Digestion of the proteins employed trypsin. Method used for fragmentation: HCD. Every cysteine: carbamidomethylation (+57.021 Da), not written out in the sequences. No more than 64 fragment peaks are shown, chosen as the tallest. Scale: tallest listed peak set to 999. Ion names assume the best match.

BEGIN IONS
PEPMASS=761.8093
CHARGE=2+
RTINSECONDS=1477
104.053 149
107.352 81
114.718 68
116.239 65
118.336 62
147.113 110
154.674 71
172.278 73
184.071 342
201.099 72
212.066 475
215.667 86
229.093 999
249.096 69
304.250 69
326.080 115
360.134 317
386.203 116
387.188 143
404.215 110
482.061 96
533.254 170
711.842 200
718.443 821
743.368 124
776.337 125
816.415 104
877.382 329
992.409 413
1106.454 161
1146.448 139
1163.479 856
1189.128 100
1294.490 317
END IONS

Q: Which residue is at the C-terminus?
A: Lysine (K)

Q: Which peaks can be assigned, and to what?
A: 229.093: b2 | 1163.479: y10 | 212.066: b2-NH3 | 992.409: y8 | 877.382: y7 | 360.134: b3 | 533.254: y4 | 1106.454: y9 | 104.053: imm(M) | 387.188: y3-NH3 | 1146.448: y10-NH3 | 776.337: y6 | 386.203: y3-H2O | 147.113: y1 | 404.215: y3 | 201.099: a2

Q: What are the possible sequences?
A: NNMGNDTNEEQEK - very strong

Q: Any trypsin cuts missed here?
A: No missed sites.

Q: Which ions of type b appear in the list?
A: b2 and b3.

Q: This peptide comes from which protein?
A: Microtubule-actin cross-linking factor 1, isoforms 1/2/3/4/5 (MACF1, Q9UPN3), residues 2905 to 2917.